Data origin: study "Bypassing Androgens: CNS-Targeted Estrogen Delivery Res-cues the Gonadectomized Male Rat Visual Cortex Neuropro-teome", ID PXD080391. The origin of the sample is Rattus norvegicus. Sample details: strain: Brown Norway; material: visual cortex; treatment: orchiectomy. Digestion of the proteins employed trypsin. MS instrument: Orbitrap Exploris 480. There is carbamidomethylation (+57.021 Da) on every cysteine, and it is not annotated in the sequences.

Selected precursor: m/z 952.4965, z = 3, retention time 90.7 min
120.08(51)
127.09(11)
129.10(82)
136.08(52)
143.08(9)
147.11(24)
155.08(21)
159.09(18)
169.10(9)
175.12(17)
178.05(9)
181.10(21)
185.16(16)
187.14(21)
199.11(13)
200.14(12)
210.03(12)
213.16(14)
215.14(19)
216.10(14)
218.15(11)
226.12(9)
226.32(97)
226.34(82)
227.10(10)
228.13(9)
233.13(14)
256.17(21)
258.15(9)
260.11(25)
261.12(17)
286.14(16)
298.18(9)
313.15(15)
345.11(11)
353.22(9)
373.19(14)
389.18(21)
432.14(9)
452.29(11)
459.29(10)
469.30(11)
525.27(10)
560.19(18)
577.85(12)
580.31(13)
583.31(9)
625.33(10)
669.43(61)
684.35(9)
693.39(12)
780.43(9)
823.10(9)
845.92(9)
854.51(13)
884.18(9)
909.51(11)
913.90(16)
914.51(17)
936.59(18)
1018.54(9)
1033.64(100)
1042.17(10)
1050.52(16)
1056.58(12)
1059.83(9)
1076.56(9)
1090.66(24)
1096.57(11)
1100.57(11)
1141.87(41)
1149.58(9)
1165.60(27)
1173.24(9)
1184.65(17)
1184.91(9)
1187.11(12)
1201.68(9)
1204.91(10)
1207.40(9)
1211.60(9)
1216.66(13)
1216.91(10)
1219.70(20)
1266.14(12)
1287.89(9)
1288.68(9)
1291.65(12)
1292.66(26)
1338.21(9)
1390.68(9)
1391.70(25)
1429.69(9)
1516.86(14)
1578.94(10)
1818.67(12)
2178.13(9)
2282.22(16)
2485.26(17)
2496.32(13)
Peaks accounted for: 129.10 = y1-H2O, 147.11 = y1, 200.14 = y2-H2O, 218.15 = y2, 345.11 = b4, 432.14 = b5, 459.29 = y4, 560.19 = b6, 669.43 = y6, 936.59 = y9, 1033.64 = y10, 1090.66 = y11, 1219.70 = y12, 1516.86 = y15
Proposed peptide: DGGDSQPQSPAVLSPTVEGPPGIPLLQAK
Chance of being right: 90%
Elemental formula: C125H203N33O43
Calculated mass: 2854.4713 Da
Mass error: -1.3 ppm
Share of listed intensity explained: 23%
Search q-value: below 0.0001
Protein match: Tankyrase 1 binding protein 1 (Tnks1bp1, D3ZF26)
Location: 554-582
Organism: Rattus norvegicus
Neutral mass: 2854.468 Da
Order taken from the database: D1-D4, P7-S14, P15-V17, P21-I23, P24-L25, L26-Q27